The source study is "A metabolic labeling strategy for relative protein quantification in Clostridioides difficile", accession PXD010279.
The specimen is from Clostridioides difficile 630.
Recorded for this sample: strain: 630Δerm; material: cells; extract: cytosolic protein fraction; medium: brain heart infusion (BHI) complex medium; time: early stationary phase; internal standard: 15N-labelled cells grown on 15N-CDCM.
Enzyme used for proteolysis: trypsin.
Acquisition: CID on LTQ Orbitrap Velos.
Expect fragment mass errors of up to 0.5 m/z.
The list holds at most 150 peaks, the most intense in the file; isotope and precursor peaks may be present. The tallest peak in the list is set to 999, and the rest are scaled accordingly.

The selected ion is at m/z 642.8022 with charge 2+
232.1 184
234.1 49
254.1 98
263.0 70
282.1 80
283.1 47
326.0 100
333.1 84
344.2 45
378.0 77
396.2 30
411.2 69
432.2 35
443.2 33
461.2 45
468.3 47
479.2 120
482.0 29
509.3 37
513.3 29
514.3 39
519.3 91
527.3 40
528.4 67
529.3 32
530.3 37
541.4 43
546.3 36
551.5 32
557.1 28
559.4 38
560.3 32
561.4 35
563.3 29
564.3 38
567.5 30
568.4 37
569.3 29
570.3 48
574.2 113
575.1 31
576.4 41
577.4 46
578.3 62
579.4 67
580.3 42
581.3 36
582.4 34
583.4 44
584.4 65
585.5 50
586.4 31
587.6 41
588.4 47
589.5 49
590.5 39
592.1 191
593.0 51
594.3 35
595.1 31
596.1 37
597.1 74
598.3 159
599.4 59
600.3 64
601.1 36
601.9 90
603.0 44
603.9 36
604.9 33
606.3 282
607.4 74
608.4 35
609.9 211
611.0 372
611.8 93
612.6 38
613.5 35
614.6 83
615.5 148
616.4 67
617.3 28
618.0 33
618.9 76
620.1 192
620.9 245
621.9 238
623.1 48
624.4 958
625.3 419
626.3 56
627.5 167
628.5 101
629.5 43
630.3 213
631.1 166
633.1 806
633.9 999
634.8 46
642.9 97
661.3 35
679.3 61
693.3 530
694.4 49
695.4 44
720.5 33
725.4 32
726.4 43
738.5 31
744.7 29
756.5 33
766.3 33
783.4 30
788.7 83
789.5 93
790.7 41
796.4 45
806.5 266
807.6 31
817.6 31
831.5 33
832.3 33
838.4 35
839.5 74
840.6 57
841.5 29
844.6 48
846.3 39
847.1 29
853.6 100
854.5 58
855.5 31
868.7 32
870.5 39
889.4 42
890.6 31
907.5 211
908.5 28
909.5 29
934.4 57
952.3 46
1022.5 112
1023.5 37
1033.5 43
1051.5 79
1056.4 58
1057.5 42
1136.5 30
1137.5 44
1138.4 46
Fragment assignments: 234.1 (y2 +SK) | 333.1 (y3 +V) | 432.2 (y4 +V) | 519.3 (y5 +S) | 606.3 (y6 +S) | 693.3 (y7 +S) | 806.5 (y8 +L) | 907.5 (y9 +T) | 1022.5 (y10 +D) | 1137.5 (y11 +D) | 263.0 (b2 +M(+15.99)D) | 378.0 (b3 +D) | 479.2 (b4 +T) | 592.1 (b5 +L) | 679.3 (b6 +S) | 766.3 (b7 +S) | 952.3 (b9 +SV) | 1051.5 (b10 +V) | 1138.4 (b11 +S) | 889.4 (y9-H2O) | 461.2 (b4-H2O) | 574.2 (b5-H2O) | 633.9 (precursor-H2O^2) | 575.1 (b5-H2O M+1) | 593.0 (b5 M+1) | 607.4 (y6 M+1) | 694.4 (y7 M+1) | 807.6 (y8 M+1) | 908.5 (y9 M+1) | 1023.5 (y10 M+1)
Proposed peptides:
1. M(+15.99)DDTLSSSVVSK, secure
Molecular formula: C51H89N13O23S; Share of listed intensity explained: 29%; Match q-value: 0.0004; Protein's organism: Clostridioides difficile; Order not fixed by the main ion series: none